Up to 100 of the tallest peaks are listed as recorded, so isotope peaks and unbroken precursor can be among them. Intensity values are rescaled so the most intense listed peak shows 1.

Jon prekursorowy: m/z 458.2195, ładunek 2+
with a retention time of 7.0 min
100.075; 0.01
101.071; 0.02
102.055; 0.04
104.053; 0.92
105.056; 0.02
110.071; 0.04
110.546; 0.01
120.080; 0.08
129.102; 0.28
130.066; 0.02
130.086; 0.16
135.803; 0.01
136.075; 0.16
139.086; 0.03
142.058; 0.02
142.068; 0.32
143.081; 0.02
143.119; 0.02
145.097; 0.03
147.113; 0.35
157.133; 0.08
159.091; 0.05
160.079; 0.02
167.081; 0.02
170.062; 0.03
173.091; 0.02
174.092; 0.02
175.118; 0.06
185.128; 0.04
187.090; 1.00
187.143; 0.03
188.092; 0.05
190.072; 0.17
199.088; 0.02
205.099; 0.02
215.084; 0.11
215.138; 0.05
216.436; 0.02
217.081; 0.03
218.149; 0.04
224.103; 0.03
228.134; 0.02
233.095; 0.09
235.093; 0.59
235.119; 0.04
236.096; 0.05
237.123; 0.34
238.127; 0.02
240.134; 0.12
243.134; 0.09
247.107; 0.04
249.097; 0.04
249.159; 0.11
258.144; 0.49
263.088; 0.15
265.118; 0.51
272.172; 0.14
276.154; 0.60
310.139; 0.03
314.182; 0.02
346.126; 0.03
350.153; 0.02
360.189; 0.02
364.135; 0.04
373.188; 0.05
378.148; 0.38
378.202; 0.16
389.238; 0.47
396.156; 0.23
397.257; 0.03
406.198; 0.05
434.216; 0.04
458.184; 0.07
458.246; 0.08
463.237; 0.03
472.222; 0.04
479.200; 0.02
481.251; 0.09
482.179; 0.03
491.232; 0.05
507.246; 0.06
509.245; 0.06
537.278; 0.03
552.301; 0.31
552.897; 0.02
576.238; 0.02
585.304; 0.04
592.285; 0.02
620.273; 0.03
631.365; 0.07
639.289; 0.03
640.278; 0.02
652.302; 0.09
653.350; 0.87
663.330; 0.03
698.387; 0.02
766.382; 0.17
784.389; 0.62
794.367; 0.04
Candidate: MMTYIEK (confidence 99%)
Modified residues: none | Theoretical neutral mass: 914.4242 Da | Mass error: +0.3 ppm | Backbone bonds with an ion: 6 of 6 | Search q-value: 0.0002
Marked peaks: 147.113 [y1], 276.154 [y2], 389.238 [y3], 552.301 [y4], 653.350 [y5], 784.389 [y6], 263.088 [b2], 364.135 [b3], 640.278 [b5], 129.102 [y1-H2O], 130.086 [y1-NH3], 258.144 [y2-H2O], 766.382 [y6-H2O], 346.126 [b3-H2O], 235.093 [a2], 205.099 [int(MT-CO)], 215.084 [int(MT-H2O)], 215.138 [int(IE-CO)], 233.095 [int(MT)], 237.123 [int(TY-CO)], 243.134 [int(IE)], 247.107 [int(TY-H2O)], 265.118 [int(TY)], 360.189 [int(TYI-H2O)], 378.148 [int(MTY-H2O)], 378.202 [int(TYI)], 396.156 [int(MTY)], 406.198 [int(YIE)], 507.246 [int(TYIE)], 509.245 [int(MTYI)], 102.055 [imm E], 104.053 [imm M], 136.075 [imm Y], 105.056 [imm M 13C], 236.096 [a2 13C], 238.127 [int(TY-CO) 13C]

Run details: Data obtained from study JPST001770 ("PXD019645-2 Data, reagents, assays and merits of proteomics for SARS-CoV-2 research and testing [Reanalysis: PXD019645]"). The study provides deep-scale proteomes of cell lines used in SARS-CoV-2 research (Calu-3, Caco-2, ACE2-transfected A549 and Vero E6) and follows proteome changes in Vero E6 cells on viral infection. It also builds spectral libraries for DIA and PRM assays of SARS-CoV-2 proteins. The digesting enzyme was trypsin. Spectra were acquired on Orbitrap Fusion Lumos.